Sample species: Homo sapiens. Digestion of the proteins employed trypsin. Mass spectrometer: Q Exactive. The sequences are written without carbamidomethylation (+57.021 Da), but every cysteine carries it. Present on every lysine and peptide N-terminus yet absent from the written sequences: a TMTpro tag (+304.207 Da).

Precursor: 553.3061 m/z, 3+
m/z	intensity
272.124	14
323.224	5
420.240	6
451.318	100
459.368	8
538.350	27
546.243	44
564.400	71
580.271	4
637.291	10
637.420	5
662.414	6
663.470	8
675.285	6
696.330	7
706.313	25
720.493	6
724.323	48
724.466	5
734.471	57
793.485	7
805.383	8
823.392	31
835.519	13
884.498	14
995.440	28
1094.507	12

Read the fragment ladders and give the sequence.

With m/z 553.3061 and charge 3+, the precursor has a neutral mass of 1656.896 Da.

The y ladder begins at 19.018 (water plus a proton) and is read from the C-terminus:
y1 451.318: +432.300 = K(+304.21)
y2 564.400: +113.082 = L/I
y3 663.470: +99.070 = V
y4 720.493: +57.023 = G
y5 835.519: +115.026 = D
The gap from the last y ion to the whole peptide (MH+) is 822.38, which corresponds to a stretch of undetermined residues

b series, read from the N-terminus, starting from a proton (1.007):
b1 420.240: +419.233 = D with the terminal +304.21
b2 580.271: +160.031 = C(+57.02)
b3 637.291: +57.020 = G
b4 724.323: +87.032 = S
b5 823.392: +99.069 = V
b7 995.440: +172.048 = a mass that would fit D + G
b8 1094.507: +99.067 = V
(MH+ - H2O) less the final b ion: 545.39 = a mass that would fit K(+304.21) + L/I

The sequence assigned to this spectrum is DCGSVDGVIK, and its computed mass is 1656.900 Da. The masses do not tell L from I, so that choice is not read from the ladders.

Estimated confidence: 99%
Fragment ions: internal-VDG (272.12); b_1 (420.24); y_1 (451.32); y_2 (564.40); b_2 (580.27); b_3 (637.29); y_3 (663.47); a_4 (696.33); b_4-H2O (706.31); y_4 (720.49); b_4 (724.32); b_5-H2O (805.38); b_5 (823.39); y_5 (835.52); b_7 (995.44); b_8 (1094.51)